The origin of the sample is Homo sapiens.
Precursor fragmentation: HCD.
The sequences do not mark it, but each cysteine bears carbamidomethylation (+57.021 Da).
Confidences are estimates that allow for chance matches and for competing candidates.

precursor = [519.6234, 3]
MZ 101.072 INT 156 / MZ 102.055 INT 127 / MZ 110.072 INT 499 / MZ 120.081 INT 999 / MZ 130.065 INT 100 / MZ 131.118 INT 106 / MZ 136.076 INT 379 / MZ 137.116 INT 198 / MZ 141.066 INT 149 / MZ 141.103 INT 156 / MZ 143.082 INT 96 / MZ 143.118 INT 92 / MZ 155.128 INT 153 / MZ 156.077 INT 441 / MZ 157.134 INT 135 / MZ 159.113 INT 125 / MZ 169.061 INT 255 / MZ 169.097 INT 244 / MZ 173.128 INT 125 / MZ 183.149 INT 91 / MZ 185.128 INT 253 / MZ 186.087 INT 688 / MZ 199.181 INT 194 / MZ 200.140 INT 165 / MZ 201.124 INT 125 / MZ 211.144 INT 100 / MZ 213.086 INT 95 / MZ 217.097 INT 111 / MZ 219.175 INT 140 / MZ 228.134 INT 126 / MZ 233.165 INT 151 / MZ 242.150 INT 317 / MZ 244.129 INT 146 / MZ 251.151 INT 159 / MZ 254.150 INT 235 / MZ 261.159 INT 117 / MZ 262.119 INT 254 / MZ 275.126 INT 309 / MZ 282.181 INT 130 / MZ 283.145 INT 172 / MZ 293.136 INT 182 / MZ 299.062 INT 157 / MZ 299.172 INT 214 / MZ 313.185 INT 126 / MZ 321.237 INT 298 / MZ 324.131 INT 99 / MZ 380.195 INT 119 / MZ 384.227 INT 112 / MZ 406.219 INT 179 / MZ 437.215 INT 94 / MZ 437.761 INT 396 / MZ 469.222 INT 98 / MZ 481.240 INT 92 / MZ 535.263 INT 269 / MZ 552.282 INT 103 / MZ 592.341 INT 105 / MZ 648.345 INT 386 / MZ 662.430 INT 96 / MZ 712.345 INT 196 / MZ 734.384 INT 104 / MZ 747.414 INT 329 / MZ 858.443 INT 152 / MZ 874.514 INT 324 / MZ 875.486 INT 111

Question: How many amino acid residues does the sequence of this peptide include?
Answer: Number of residues: 14.

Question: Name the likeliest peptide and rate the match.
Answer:
- ANLQAALQVLELHH (confidence 0.99)

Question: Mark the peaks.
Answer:
101.072 → imm(Q)
102.055 → imm(E)
110.072 → imm(H)
156.077 → y(1)
169.061 → b(2)-NH3
186.087 → b(2)
275.126 → y(2)-H2O
293.136 → y(2)
299.172 → b(3)
313.185 → int. LQA
380.195 → int. ELH
384.227 → int. LQAA
406.219 → y(3)
481.240 → b(5)-NH3
535.263 → y(4)
552.282 → b(6)-NH3
648.345 → y(5)
747.414 → y(6)
858.443 → y(7)-NH3